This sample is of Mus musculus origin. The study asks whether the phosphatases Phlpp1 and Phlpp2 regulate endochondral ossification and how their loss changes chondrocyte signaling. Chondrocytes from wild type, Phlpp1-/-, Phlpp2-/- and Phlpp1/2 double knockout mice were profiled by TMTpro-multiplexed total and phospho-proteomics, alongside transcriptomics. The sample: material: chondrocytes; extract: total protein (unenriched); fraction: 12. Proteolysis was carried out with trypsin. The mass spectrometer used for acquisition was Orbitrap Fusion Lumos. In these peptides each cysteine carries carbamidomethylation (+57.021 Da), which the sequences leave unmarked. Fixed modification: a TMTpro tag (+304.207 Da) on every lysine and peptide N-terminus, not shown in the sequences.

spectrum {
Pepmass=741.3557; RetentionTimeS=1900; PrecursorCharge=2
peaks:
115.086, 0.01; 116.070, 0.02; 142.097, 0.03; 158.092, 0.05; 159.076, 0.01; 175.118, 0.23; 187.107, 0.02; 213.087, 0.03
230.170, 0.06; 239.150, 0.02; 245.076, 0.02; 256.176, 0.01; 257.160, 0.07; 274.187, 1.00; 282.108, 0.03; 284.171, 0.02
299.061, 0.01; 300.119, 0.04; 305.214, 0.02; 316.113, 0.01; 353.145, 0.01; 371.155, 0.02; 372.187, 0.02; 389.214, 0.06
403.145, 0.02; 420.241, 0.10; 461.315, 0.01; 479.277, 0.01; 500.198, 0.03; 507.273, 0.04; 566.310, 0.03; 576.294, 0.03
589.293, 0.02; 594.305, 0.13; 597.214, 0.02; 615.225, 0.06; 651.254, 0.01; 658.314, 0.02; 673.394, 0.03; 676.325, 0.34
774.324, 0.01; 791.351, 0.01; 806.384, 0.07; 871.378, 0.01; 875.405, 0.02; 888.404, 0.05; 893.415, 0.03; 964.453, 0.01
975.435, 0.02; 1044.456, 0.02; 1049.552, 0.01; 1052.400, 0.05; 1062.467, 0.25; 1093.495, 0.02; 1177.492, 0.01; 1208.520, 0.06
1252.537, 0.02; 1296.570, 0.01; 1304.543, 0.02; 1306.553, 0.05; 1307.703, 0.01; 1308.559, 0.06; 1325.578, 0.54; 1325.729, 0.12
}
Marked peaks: y1-NH3+ = 158.092 | int. SA = 159.076 | y1+ = 175.118 | int. PD = 213.087 | int. ED = 245.076 | y2-H2O+ = 256.176 | y2-NH3+ = 257.160 | y2+ = 274.187 | int. SPD-H2O = 282.108 | int. SPD = 300.119 | whole tag = 305.214 | int. AED = 316.113 | int. PDSA = 371.155 | y3-NH3+ = 372.187 | y3+ = 389.214 | int. DSAE = 403.145 | b1+ = 420.241 | a2+ = 479.277 | int. PDSAE = 500.198 | b2+ = 507.273 | a3+ = 566.310 | b3-H2O+ = 576.294 | y5+ = 589.293 | b3+ = 594.305 | int. PDSAED = 615.225 | y6-H2O+ = 658.314 | y6+ = 676.325 | y7-NH3+ = 774.324 | y7+ = 791.351 | b5+ = 806.384 | y8-NH3+ = 871.378 | b6-H2O+ = 875.405 | y8+ = 888.404 | b6+ = 893.415 | b7+ = 964.453 | y9+ = 975.435 | y10-H2O+ = 1044.456 | y10+ = 1062.467 | b8+ = 1093.495 | b9+ = 1208.520
Candidates, best first:
  DSSPDSAEDVR: confident
Modified residues: only the fixed ones | Theoretical neutral mass: 1480.6966 Da | Error: +0.2 ppm | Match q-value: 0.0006 | From protein: Alpha-2-HS-glycoprotein (AHSG, P12763) | Position in protein: 133-143 | Protein's organism: Bos taurus | Measured neutral mass: 1480.697 Da | Peptide ends: one end was not made by the enzyme | Residues the ladder does not order: none